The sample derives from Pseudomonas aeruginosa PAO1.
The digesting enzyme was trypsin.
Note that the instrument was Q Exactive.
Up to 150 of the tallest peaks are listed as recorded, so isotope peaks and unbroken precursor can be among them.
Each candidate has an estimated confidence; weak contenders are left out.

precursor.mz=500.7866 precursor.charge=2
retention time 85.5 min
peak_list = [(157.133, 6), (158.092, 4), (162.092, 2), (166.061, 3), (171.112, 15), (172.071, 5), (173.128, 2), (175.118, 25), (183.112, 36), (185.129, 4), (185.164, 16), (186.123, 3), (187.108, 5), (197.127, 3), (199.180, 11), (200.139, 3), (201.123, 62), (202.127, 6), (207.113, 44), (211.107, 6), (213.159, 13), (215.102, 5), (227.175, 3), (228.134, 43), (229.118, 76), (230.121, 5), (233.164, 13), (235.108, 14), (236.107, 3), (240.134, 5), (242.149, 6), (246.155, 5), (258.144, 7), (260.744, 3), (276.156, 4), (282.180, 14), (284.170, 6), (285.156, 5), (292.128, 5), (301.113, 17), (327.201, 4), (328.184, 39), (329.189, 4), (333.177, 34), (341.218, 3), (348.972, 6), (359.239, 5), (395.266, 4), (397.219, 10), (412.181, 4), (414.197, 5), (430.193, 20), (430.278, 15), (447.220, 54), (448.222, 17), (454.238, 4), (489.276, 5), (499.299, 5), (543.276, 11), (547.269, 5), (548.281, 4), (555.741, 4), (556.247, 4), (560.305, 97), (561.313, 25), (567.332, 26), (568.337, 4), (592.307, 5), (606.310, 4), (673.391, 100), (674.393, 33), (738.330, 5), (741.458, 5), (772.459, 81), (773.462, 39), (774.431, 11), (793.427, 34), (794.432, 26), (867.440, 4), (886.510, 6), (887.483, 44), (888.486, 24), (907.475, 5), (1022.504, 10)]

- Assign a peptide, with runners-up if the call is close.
  LDVLINGEK, 99%

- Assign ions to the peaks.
  internal NG 172.071, internal VL-CO 185.164, internal DV-CO 187.108, internal LI-CO 199.180, internal IN-CO 200.139, a2 201.123, a2 M+1 202.127, b2-H2O 211.107, internal VL 213.159, internal DV 215.102, internal LI 227.175, internal IN 228.134, b2 229.118, b2 M+1 230.121, y2-H2O 258.144, y2 276.156, internal ING 285.156, internal NGE 301.113, b3 328.184, b3 M+1 329.189, y3 333.177, internal LIN 341.218, internal INGE 414.197, y4-NH3 430.193, y4 447.220, y4 M+1 448.222, y5-NH3 543.276, y5 560.305, y5 M+1 561.313, y6 673.391, y6 M+1 674.393, y7 772.459, y7 M+1 773.462, y8 887.483, y8 M+1 888.486
Likely interfering peptide: YAGLADNPEHALAR [z=3] - y1 175.118, b2 235.108, y2 246.155, b3 292.128, y3 359.239, y4 430.278, y5 567.332, y7 793.427, y8 907.475, y9 1022.504